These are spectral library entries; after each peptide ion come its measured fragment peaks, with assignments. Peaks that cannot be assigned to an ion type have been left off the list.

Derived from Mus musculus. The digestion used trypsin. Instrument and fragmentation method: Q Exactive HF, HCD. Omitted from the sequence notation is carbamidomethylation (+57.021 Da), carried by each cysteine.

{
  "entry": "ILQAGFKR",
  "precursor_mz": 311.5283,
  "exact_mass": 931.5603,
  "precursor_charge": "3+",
  "mz_values": [578.342,175.119,507.305,120.081,303.214,242.150,689.374,706.401,199.181,286.188,561.315,450.283,345.188,158.093,490.278,254.156,276.171,172.108,433.257,289.675,112.087,200.103,225.645,410.247,129.066,157.109],
  "intensity_values": [100,72,47,45,24,19,17,17,12,10,10,9,9,9,7,6,6,4,4,4,3,3,2,2,2,2],
  "label": ["y5","y1","y4","F immonium","y2","int(LQ)","y6-NH3","y6","a2","y2-NH3","y5-NH3","y3","y6-NH3++","y1-NH3","y4-NH3","y4++","int(FK)","int(QA-CO)","y3-NH3","y5++","R-NH3 immonium","int(QA)","y3++","y7++","int(AG)","y1-H2O"]
}
Probability: 99%

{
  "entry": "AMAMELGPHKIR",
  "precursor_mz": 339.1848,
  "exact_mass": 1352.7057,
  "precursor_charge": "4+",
  "mz_values": [127.087,203.085,175.090,175.119,110.072,416.298,274.122,553.358,288.203,277.182,354.219,235.119,707.433,650.410,158.093,325.709,155.082,266.161,399.272,332.128,292.141,207.124,261.091,112.087,466.277,536.332,233.096],
  "intensity_values": [100,66,65,59,53,52,50,45,23,19,15,13,13,9,9,8,7,7,6,6,6,6,5,5,5,4,4],
  "label": ["int(GP-CO)","b2","a2","y1","H immonium","y3","b3","y4","y2","y4++","y6++","int(PH)","y6","y5","y1-NH3","y5++","int(GP)","int(HK)","y3-NH3","int(AME)","int(GPH)","int(PH-CO)","int(ME)","R-NH3 immonium","y8-H2O++","y4-NH3","int(ME-CO)"]
}
Probability: 99%

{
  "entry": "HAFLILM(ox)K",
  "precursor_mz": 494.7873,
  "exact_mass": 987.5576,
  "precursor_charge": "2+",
  "mz_values": [129.103,110.072,120.081,209.104,469.257,582.341,181.109,130.087,338.162,356.172,147.113,230.150,332.197,261.160,294.148,343.234,233.165,407.233,374.245,716.472,554.346,219.113,445.282,695.424,191.118,787.508,441.262],
  "intensity_values": [100,86,55,46,30,28,28,22,21,19,18,16,14,13,13,12,11,9,8,8,8,7,7,6,5,5,5],
  "label": ["y1-H2O","H immonium","F immonium","b2","b4","b5","a2","y1-NH3","b3-H2O","b3","y1","y2-CH4SO","int(AFL)","int(FL)","y2","y3-CH4SO","int(FL-CO)","y3","int(FLI)","y6-CH4SO","a5","int(AF)","int(AFLI)","b6","int(AF-CO)","y7-CH4SO","a4"]
}
Probability: 99%

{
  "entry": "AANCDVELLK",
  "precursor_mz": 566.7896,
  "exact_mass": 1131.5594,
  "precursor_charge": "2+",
  "mz_values": [147.113,129.103,115.087,130.087,601.393,260.197,716.420,143.082,502.324,373.281,344.145,876.450,390.108,504.176,990.494,973.468,133.043,375.134,484.315,342.202,489.177,457.231],
  "intensity_values": [100,93,76,69,62,53,49,42,41,41,39,36,27,25,24,20,18,18,17,16,11,10],
  "label": ["y1","y1-H2O","a2","y1-NH3","y5","y2","y6","b2","y4","y3","int(DVE)","y7","int(NCD)","int(CDVE)","y8","y8-NH3","C(cam) immonium","int(CDV)","y4-H2O","int(VEL)","int(NCDV)","int(DVEL)"]
}
Probability: 99%

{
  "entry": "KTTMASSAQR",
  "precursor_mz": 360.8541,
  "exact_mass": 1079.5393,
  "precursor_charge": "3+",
  "mz_values": [175.119,158.093,461.248,303.178,374.215,286.151,548.281,112.087,157.109],
  "intensity_values": [100,14,12,10,9,8,8,8,6],
  "label": ["y1","y1-NH3","y4","y2","y3","y2-NH3","y5","R-NH3 immonium","y1-H2O"]
}
Probability: 99%